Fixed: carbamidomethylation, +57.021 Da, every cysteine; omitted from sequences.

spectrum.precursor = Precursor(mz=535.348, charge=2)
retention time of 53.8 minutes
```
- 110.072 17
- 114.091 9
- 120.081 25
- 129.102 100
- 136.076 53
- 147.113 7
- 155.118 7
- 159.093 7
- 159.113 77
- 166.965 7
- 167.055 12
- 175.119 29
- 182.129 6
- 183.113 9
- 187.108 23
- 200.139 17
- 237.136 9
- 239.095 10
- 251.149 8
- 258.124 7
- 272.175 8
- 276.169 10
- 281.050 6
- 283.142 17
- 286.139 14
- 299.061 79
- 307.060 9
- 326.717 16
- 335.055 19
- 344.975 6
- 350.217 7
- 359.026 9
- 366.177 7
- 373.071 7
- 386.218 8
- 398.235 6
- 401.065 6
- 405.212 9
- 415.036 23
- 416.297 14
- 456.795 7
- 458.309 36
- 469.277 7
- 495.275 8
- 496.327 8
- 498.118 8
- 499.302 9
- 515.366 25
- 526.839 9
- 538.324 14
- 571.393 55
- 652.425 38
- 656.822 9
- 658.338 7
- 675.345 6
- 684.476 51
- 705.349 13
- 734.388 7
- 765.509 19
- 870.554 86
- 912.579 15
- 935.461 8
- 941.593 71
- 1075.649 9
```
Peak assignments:
- imm(W), 159.09
- y1, 175.12
- b2-H2O, 182.13
- b2-NH3, 183.11
- b2, 200.14
- b3, 386.22
- y4, 458.31
- b4, 499.30
- precursor-NH3(2+), 526.84
- y5, 571.39
- y6, 684.48
- y7, 870.55
- y8, 941.59
Candidate sequences:
  KAWLLGLLR | confident, 99%
PTMs: none
Monoisotopic mass: 1068.6808 Da
From protein: Glycine N-methyltransferase (GNMT, Q14749)
Protein positions: 46-54
Protein's organism: Homo sapiens

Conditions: Sample from Homo sapiens. Fragment ions were generated by HCD.